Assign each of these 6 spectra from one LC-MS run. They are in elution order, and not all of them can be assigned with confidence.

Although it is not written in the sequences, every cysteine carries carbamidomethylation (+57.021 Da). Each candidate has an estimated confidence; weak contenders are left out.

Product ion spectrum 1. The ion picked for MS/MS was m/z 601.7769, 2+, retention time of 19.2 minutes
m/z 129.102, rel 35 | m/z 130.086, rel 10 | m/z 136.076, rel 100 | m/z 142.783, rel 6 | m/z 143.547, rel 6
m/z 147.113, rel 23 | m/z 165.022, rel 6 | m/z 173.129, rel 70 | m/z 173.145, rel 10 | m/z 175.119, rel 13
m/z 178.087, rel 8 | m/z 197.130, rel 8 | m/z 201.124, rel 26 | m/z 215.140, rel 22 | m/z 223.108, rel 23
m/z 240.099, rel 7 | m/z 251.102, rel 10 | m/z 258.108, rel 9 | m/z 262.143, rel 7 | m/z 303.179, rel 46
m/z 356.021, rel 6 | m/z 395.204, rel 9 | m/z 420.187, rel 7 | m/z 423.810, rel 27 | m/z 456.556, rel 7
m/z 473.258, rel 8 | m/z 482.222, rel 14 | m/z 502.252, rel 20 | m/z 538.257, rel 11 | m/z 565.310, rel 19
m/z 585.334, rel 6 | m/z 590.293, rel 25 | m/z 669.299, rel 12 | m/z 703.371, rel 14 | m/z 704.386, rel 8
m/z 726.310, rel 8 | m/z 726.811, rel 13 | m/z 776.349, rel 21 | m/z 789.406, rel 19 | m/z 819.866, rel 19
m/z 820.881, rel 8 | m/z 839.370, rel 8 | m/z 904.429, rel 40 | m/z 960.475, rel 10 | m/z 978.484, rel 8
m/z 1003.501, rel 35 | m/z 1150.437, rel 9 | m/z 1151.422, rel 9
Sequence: none found
Neutral mass: 1201.539 Da

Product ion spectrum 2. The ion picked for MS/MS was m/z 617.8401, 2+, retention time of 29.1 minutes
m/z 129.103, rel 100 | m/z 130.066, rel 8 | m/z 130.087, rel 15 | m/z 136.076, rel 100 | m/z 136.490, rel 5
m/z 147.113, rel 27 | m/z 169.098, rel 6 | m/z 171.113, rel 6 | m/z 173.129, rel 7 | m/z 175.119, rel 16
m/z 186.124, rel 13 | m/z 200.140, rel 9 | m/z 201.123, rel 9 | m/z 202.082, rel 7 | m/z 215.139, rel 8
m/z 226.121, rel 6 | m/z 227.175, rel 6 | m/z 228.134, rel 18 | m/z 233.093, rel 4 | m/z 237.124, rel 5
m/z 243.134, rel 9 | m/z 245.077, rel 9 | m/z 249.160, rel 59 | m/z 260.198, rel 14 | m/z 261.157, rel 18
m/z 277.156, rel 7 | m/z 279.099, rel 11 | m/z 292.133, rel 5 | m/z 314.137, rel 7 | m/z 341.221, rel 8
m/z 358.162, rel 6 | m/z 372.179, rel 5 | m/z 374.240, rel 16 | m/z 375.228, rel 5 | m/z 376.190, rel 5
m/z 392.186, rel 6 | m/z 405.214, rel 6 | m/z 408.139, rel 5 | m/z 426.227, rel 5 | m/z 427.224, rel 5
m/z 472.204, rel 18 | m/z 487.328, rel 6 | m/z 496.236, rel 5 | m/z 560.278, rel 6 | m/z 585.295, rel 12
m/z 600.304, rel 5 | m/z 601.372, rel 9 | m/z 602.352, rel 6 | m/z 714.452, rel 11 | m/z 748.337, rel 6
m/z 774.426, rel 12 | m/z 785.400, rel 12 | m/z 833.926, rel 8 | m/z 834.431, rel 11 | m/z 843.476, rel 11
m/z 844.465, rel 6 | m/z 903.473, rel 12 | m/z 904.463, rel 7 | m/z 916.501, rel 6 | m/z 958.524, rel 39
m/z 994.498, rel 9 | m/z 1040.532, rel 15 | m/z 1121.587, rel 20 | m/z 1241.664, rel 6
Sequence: unassigned
Neutral mass: 1233.666 Da

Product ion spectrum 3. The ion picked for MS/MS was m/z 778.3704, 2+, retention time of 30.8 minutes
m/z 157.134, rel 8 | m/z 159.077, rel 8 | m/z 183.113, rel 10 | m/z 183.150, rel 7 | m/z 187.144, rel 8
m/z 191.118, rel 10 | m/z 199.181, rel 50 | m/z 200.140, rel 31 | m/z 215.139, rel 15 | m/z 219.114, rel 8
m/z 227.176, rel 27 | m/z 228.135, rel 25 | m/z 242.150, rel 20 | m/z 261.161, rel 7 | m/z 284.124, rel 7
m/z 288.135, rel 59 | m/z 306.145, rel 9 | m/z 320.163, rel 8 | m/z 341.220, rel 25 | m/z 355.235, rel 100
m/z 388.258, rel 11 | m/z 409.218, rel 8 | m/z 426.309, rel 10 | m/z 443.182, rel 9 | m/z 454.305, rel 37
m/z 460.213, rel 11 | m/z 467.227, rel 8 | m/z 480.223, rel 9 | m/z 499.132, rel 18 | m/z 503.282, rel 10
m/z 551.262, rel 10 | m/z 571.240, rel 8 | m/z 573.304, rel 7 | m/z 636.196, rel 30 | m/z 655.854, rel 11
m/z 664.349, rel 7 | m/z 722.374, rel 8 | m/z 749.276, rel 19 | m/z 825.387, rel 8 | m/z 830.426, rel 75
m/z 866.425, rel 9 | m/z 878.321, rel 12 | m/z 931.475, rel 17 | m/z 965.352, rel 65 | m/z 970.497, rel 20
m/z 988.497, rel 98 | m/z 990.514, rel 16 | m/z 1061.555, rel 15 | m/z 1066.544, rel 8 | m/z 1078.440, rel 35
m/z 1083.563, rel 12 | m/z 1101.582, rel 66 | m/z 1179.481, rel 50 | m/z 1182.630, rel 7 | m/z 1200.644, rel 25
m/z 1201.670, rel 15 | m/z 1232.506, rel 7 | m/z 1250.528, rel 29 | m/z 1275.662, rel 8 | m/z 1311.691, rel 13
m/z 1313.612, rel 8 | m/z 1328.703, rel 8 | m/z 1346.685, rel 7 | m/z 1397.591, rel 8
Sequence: ELSCSLETNLDFK
Match probability: 45%
Runners-up: other (confidence 55%)
Neutral mass: 1554.726 Da
Annotation: 215.139 is a2 | 866.425 is y7 | 1313.612 is y11 | 1066.544 is y9
Probable second peptide in the scan: IIQVLGTPTEDQLK, charge 2, m/z 777.94; its peaks: 227.176 is b2 | 355.235 is b3 | 388.258 is y3 | 454.305 is b4 | 503.282 is y4 | 830.426 is y7 | 931.475 is y8 | 988.497 is y9 | 1101.582 is y10 | 1200.644 is y11 | 1328.703 is y12

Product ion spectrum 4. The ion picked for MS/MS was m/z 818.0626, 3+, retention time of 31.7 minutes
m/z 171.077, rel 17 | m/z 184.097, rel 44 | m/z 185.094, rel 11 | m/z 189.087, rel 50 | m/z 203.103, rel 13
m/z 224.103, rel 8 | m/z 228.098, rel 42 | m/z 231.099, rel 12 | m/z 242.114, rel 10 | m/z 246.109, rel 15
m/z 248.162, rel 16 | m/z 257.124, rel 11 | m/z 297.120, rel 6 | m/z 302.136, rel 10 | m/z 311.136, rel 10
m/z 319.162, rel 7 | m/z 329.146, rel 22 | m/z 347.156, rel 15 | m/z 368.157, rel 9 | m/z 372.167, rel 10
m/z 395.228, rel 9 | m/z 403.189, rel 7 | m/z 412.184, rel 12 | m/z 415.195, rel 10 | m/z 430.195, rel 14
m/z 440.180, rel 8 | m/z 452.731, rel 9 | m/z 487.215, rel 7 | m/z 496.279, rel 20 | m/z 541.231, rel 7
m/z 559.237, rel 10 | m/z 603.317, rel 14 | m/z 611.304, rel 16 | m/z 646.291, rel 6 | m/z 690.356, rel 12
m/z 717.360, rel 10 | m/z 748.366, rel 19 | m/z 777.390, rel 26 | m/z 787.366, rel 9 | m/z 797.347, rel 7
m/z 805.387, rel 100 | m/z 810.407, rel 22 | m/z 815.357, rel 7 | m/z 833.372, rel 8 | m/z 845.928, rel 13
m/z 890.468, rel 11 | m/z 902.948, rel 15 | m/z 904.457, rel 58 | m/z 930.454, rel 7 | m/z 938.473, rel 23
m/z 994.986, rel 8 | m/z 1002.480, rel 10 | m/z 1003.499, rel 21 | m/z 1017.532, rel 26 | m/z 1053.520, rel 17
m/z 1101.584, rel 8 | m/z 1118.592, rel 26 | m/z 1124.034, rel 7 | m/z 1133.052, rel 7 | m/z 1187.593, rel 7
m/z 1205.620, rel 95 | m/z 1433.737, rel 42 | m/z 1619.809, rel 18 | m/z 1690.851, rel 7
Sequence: unidentified
Neutral mass: 2451.166 Da

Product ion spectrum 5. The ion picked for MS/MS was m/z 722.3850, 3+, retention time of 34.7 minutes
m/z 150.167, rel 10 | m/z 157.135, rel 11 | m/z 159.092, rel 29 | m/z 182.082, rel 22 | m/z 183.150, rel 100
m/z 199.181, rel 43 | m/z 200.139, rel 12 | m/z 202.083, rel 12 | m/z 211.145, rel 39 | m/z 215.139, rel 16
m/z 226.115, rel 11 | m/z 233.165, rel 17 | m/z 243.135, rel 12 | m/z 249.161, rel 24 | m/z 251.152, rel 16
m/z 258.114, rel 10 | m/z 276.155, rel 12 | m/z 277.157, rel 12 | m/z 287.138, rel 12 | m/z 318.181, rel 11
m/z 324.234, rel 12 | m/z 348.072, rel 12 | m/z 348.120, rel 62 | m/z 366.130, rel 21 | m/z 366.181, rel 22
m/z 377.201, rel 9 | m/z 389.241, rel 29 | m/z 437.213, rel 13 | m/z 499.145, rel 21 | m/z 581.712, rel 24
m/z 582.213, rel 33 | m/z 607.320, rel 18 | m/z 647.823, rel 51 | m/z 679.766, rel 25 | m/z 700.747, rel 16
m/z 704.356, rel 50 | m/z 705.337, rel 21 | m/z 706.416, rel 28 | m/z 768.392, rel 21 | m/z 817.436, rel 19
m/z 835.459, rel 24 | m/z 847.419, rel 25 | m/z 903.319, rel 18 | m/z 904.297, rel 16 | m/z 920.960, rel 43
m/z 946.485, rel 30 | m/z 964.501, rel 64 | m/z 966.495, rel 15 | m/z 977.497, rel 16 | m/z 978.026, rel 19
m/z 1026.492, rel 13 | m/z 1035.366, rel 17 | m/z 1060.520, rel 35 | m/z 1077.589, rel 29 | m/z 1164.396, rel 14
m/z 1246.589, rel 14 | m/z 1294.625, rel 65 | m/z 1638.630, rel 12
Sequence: unknown
Neutral mass: 2164.133 Da
A peptide near this m/z would explain some peaks: DSYLEEGFILEK, charge 2, m/z 721.86; its peaks: 276.155 is y2 | 366.130 is b3 | 389.241 is y3 | 706.416 is y6 | 835.459 is y7 | 964.501 is y8 | 1077.589 is y9

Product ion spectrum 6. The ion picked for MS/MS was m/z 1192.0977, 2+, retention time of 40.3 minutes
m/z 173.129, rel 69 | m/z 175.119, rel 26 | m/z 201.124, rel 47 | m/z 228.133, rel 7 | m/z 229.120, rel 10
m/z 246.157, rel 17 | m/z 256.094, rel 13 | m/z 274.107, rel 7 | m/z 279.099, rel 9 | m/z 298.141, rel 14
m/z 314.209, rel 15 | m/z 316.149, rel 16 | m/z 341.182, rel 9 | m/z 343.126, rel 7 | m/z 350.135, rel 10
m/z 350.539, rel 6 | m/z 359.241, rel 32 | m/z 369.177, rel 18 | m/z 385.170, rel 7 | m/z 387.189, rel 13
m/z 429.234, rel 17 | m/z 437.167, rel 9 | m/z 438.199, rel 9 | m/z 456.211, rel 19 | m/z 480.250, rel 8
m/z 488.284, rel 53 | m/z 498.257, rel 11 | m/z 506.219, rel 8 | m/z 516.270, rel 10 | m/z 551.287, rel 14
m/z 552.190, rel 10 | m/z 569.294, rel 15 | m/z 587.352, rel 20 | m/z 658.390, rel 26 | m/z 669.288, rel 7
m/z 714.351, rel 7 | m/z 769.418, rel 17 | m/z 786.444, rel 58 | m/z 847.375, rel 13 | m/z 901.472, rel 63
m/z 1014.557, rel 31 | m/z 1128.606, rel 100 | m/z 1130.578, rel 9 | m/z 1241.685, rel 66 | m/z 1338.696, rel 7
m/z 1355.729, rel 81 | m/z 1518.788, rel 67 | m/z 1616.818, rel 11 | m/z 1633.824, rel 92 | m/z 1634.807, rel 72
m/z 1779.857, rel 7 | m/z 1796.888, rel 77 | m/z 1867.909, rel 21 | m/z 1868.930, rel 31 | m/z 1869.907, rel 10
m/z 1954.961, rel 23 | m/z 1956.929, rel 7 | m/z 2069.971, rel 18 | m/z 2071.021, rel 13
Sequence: no peptide assigned
Neutral mass: 2382.181 Da

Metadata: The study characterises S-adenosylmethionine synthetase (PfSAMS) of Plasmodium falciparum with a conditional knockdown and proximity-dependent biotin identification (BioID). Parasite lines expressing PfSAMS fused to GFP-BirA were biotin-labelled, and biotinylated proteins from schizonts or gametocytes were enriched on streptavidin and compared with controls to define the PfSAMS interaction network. Sample conditions: organism: Plasmodium falciparum; strain: NF54; extract: streptavidin pull-down of biotinylated proteins; method: nanoLC-MS/MS Orbitrap Exploris 480 DDA positive mode. The enzyme used for digestion was trypsin. Fragmentation technique: HCD.